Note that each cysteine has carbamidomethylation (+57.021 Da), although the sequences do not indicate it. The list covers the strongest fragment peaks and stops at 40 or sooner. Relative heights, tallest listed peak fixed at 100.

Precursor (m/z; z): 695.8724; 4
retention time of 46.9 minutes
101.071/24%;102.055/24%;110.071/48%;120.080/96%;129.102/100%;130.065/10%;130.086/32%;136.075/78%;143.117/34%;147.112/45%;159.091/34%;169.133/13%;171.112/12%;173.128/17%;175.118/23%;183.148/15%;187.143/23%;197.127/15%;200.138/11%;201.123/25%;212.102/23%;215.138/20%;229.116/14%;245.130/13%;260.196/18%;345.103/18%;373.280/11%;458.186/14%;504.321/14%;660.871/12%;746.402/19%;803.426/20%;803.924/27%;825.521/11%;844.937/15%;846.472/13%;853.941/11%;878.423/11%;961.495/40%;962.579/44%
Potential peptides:
- INAAKIITHPNFNGNTLDNDIMLIK, 99%
Modified residues: none
Elemental formula: C123H202N34O37S
Mass error: -3.1 ppm
Bonds covered: 12 of 24
Observed mass: 2779.460 Da
Residues whose order the peaks leave open: I1-T8, P10-F12, N13-G14, N19-I21
Assigned peaks: 110.07 imm(H) | 120.08 imm(F) | 129.10 y1-H2O | 130.09 y1-NH3 | 147.11 y1 | 187.14 y3++ | 197.13 internal IT-H2O | 200.14 a2 | 201.12 internal LD-CO | 212.10 internal PN | 215.14 internal IT | 229.12 internal LD | 245.13 internal IM | 260.20 y2 | 345.10 internal DND | 373.28 y3 | 458.19 internal LDND | 504.32 y4 | 660.87 b12++ | 746.40 b14++ | 803.43 b15++ | 803.92 b15++ iso1 | 825.52 b8 | 844.94 b16-H2O++ | 846.47 y7 | 853.94 b16++ | 961.50 y8 | 962.58 b9

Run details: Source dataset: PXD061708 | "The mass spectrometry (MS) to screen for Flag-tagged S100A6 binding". The sample originates from Homo sapiens. Enzyme: trypsin. Spectra were acquired by HCD fragmentation; the instrument was Q Exactive.